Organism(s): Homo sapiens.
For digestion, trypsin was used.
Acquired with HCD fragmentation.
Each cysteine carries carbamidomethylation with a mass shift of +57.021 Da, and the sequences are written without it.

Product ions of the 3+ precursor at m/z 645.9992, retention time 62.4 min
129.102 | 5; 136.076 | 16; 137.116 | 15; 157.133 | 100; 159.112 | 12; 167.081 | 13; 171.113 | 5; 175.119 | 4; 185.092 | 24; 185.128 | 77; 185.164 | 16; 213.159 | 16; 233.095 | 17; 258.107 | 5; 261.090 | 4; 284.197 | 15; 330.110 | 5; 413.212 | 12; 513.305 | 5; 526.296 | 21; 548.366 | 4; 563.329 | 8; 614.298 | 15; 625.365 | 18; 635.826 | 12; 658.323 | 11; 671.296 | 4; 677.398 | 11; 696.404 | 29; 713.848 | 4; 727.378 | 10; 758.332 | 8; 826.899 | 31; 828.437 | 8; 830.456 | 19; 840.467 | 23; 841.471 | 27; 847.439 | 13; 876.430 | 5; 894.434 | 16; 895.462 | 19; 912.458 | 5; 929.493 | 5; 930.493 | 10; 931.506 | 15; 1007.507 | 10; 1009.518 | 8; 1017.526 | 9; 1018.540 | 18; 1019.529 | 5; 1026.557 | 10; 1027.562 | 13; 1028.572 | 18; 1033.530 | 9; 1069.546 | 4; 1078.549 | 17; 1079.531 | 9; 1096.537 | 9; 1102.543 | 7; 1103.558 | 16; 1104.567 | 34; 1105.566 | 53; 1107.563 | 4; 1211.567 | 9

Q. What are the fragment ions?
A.
- y(1)+ +R, 175.119
- y(5)+, 614.298
- y(6)+ +L, 727.378
- y(8)+ +PA, 895.462
- y(11)+ +GGS, 1096.537
- y(12)+ +N(deam), 1211.567
- y(14)++ +SK, 713.848
- y(16)++ +PE, 826.899
- y(17)++ +V, 876.430
- b(2)+ +AI, 185.128
- b(3)+ +V, 284.197
- y(11)-H2O+, 1078.549
- y(11)-NH3+, 1079.531
- a(2)+, 157.133
- int ALNN, 413.212

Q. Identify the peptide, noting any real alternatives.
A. AIVPESKN(deam)GGSPALNNNPR
P(correct): 99%

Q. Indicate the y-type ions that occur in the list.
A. y1, y5, y6, y8, y11, y12, y14, y16 and y17.

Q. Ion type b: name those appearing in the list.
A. b2 and b3.